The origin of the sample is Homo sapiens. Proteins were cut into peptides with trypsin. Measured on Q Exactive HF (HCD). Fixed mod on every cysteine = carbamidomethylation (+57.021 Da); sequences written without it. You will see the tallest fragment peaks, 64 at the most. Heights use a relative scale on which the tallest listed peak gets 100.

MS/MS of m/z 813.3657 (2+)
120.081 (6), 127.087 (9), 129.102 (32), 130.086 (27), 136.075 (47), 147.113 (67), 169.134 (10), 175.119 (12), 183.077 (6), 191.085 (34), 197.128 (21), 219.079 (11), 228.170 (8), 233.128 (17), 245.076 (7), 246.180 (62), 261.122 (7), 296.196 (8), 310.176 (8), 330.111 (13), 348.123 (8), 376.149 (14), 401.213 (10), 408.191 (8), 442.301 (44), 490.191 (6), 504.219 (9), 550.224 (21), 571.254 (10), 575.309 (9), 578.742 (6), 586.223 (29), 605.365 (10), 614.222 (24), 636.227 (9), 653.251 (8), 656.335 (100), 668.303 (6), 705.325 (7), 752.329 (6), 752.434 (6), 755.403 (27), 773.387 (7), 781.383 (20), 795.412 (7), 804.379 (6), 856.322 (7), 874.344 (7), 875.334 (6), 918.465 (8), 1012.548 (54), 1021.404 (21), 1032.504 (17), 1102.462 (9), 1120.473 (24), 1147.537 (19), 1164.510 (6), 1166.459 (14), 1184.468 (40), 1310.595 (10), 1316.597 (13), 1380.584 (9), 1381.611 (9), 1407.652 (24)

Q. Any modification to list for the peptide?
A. Yes - oxidation on M1.

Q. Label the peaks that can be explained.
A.
m/z 136.075: Y immonium
m/z 175.119: y1
m/z 191.085: a2
m/z 219.079: b2
m/z 376.149: int. PYD
m/z 401.213: y3
m/z 490.191: int. PYDN
m/z 653.251: int. PYDNY
m/z 656.335: y6
m/z 755.403: y7
m/z 918.465: y8
m/z 1032.504: y9
m/z 1147.537: y10
m/z 1310.595: y11
m/z 1407.652: y12

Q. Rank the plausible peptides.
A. M(ox)APYDNYVPSAPER 0.99

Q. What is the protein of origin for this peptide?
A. Platelet-derived growth factor receptor beta (PDGFRB, P09619), residues 772 to 785.

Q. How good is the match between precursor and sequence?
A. We calculate m/z 813.3669, so the error is -1.4 ppm.